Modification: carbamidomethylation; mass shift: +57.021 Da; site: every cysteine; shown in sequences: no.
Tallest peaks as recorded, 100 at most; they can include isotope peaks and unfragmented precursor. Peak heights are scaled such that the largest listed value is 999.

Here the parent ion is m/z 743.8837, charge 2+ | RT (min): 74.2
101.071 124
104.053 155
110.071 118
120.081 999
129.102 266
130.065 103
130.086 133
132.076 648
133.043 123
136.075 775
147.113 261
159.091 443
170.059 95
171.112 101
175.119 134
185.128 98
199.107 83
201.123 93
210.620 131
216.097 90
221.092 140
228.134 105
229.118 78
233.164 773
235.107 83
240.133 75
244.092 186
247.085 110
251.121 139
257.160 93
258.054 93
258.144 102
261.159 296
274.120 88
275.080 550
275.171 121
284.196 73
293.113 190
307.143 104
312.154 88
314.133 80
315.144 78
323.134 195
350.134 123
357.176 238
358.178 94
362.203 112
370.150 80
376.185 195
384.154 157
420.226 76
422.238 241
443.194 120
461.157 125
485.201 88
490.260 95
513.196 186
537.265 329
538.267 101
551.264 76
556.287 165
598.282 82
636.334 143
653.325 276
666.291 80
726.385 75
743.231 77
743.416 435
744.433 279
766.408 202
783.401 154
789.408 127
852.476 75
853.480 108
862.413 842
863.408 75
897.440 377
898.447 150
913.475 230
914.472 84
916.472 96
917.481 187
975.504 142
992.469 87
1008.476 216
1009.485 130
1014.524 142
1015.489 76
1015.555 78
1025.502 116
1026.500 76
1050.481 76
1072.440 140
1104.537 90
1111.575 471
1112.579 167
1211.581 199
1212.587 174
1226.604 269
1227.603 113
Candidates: {"FLDPTFLYQTNK": "confident"}
PTMs: none
Calculated mass: 1485.7504 Da
Precursor error: +1.7 ppm
Share of listed intensity explained: 34%
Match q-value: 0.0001
Protein match: Peroxidasin homolog (LOC116288916, A0A6P8H817)
Order not shown by the fragments: F1-L2
Ion assignments: 120.081 [Imm-F], 136.075 [Imm-Y], 233.164 [a2], 1111.575 [y9], 261.159 [b2], 653.325 [y5], 1226.604 [b10], 129.102 [y1-H2O], 147.113 [y1], 913.475 [y7], 766.408 [y6], 376.185 [b3], 1112.579 [y9 isotope], 556.287 [y9^2], 1014.524 [y8], 130.086 [y1-NH3], 101.071 [Imm-Q], 1227.603 [b10 isotope], 362.203 [y3], 490.260 [y4], 914.472 [y7 isotope], 314.133 [internal-DPT]
Further peaks fit a co-eluting peptide: YGYEIPVDMLCK/2 at m/z 744.35, with 221.092 [b2], 307.143 [y2], 384.154 [b3], 420.226 [y3], 513.196 [b4], 551.264 [y4], 666.291 [y5], 862.413 [y7], 1104.537 [y9]

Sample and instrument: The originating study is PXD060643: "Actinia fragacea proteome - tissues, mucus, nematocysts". The sample was obtained from Actinia fragacea. Recorded for this sample: material: nematocysts; extract: SDT buffer protein extract, trypsin digest. The protein sample was treated with trypsin for digestion. Instrument = Q Exactive HF.